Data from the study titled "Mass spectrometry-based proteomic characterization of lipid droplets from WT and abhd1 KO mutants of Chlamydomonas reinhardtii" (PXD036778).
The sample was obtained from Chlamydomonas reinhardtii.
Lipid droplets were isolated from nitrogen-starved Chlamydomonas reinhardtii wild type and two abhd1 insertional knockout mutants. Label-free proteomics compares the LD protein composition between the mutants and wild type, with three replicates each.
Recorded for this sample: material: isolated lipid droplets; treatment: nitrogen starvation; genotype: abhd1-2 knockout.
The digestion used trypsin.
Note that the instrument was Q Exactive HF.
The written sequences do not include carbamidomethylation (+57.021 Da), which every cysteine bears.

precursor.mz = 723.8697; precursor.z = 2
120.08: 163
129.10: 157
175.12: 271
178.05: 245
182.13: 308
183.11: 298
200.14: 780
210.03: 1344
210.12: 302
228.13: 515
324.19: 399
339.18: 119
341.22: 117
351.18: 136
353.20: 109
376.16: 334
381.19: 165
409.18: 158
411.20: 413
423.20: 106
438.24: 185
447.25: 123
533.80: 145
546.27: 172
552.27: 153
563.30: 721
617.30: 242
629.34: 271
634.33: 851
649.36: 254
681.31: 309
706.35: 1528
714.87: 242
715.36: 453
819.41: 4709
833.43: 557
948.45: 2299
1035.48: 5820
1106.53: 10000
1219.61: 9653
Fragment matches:
y1 +R: 175.12
y4 +GLW[+31.9898]: 563.30
y5 +A: 634.33
y7 +GQ: 819.41
y8 +E: 948.45
y9 +S: 1035.48
y10 +A: 1106.53
y11 +I: 1219.61
b2 +QV: 228.13
b3 +I: 341.22
y2-NH3: 376.16
y4-NH3: 546.27
y5-NH3: 617.30
b2-H2O: 210.12
b3-NH3: 324.19
a2: 200.14
prec-H2O^2: 714.87
prec-NH3^2: 715.36
Putative peptide: QVIASEGQAGLW[+31.9898]R
Chance of being right: 0.90
Also possible: none
Modifications: dioxidation on W12
Chemical formula: C62H99N19O21
Precursor error: -1.0 ppm
Share of listed intensity explained: 84%
Bonds covered: 8 of 12
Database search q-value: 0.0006
Organism: Chlamydomonas reinhardtii
Order not shown by the fragments: Q1-V2, G7-Q8, G10-W12